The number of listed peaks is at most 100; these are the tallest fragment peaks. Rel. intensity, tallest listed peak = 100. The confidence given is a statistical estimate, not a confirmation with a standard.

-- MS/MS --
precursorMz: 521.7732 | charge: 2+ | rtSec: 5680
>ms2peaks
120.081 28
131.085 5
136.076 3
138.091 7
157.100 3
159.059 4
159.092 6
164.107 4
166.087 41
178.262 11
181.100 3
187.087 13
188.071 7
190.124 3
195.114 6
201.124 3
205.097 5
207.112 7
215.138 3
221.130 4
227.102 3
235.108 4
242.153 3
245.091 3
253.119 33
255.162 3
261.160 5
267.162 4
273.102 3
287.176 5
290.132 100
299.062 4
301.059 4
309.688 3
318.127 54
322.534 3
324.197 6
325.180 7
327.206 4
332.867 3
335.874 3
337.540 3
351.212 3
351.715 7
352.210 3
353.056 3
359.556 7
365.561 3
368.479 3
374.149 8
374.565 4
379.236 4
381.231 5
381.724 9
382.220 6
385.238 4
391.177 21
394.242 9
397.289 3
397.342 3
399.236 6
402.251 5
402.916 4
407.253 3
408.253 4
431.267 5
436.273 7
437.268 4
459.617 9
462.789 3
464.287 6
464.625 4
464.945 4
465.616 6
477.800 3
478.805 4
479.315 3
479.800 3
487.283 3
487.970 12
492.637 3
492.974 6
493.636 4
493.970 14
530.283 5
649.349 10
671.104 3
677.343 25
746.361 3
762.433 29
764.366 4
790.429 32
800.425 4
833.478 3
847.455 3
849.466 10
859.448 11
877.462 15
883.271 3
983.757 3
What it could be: {"LERMFLSF": "99%"}
Modified residues: none
Monoisotopic mass: 1041.5317 Da
Intensity explained: 30%
Cleavages seen: 4 of 7
Residues the ladder does not order: L1-R3, M4-F5
Fragment ions:
y1 166.087
y2 253.119
b6 790.429
a6 762.433
immonium F 120.081
b5 677.343
b7 877.462
b7-H2O 859.448
a7 849.466
a5 649.349
b3 399.236
y2-H2O 235.108
a2 215.138

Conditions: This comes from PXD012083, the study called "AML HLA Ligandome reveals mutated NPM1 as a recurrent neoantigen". Biological source: Homo sapiens. Cell lysis, HLA class I capture with W6/32 or HLA-DR capture with L243 on Protein A Sepharose, acetic acid elution, MWCO filtration, C18 StageTip desalting; nanoLC-MS/MS on in-house C18 columns, Orbitrap Elite (patients) or Fusion Lumos (cell lines). The sample: clinical group: acute myeloid leukemia; extract: HLA-bound peptides (immunoprecipitation). Undigested sample; no protease applied. The experiment used HCD for fragmentation.